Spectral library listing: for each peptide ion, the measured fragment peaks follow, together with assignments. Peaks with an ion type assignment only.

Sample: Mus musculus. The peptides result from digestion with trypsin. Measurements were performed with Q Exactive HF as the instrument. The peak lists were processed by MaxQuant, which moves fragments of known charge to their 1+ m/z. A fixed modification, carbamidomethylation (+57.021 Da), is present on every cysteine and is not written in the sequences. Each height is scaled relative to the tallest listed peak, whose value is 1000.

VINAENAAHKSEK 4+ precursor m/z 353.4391
102.056  472 = immonium E
110.072  453 = immonium H
129.103  1000 = y1-H2O
130.087  315 = y1-NH3
147.113  320 = y1
158.093  179 = int NA-CO
185.165  505 = a2
186.088  222 = int NA
213.160  192 = b2
228.135  38 = int IN
266.161  23 = int HK
327.203  184 = b3
363.188  114 = y3
398.241  35 = b4
442.734  24 = y8++
473.272  61 = y4-H2O
491.282  43 = y4
Confidence in the match: 99%

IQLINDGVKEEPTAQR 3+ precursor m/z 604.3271
175.119  155 = y1
214.155  47 = a2
225.124  144 = b2-NH3
242.150  497 = b2
287.099  44 = int NDG
355.235  81 = b3
386.169  39 = int NDGV
572.316  527 = y5
701.358  85 = y6
830.401  155 = y7
958.494  236 = y8
1114.587  299 = y10
1343.656  294 = y12
1456.736  275 = y13
1569.824  1000 = y14
1680.857  167 = y15-NH3
1697.886  121 = y15
Confidence in the match: 99%

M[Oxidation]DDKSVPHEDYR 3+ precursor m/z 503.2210
102.056  111 = immonium E
110.072  417 = immonium H
136.076  136 = immonium Y
175.119  257 = y1
263.070  69 = b2
338.183  1000 = y2
453.210  106 = y3
479.190  151 = int PHED
582.253  259 = y4
719.312  300 = y5
816.365  648 = y6
Confidence in the match: 99%